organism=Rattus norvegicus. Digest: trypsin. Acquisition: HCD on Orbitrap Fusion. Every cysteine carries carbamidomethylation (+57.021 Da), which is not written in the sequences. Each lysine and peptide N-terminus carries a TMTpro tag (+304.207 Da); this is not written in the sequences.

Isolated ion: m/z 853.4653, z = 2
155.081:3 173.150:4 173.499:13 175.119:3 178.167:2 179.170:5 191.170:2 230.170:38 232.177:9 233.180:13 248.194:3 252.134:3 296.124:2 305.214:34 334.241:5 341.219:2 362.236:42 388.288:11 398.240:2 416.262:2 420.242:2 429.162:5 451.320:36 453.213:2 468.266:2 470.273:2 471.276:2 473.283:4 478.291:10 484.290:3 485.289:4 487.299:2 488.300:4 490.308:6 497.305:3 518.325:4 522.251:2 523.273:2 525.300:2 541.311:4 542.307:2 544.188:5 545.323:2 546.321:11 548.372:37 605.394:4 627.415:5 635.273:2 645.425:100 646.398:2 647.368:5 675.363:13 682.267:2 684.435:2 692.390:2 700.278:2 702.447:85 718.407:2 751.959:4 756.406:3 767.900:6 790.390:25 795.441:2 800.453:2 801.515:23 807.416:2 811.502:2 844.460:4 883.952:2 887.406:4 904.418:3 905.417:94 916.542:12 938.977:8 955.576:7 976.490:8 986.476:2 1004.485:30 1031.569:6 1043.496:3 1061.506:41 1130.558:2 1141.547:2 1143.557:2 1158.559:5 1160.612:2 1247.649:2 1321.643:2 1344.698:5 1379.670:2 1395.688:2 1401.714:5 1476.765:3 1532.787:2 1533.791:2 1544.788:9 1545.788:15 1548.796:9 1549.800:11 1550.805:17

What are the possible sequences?
GPSEDDVGPPK
Certainty: firm
Other contenders: none

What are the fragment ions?
int. GP: 155.081
int. GPP: 252.134
cleaved tag: 305.214
a1: 334.241
b1: 362.236
int. PSED: 429.162
y1: 451.320
a3: 518.325
int. PSEDD: 544.188
b3: 546.321
y2: 548.372
y3-H2O: 627.415
y3: 645.425
a4: 647.368
b4: 675.363
y4-H2O: 684.435
y4: 702.447
b5: 790.390
y5: 801.515
p-H2O^2+: 844.460
b6-H2O: 887.406
b6: 905.417
y6: 916.542
a7: 976.490
b7-H2O: 986.476
b7: 1004.485
y7: 1031.569
b8-H2O: 1043.496
b8: 1061.506
a9: 1130.558
b9: 1158.559
y8: 1160.612
y9: 1247.649
y10: 1344.698

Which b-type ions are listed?
b1, b3, b4, b5, b6, b7, b8 and b9.

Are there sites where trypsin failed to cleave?
There are none.

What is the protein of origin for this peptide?
Nucleolar RNA helicase 2 (Ddx21, Q3B8Q1), residues 62 to 72 (other genes whose proteins hold it: 1).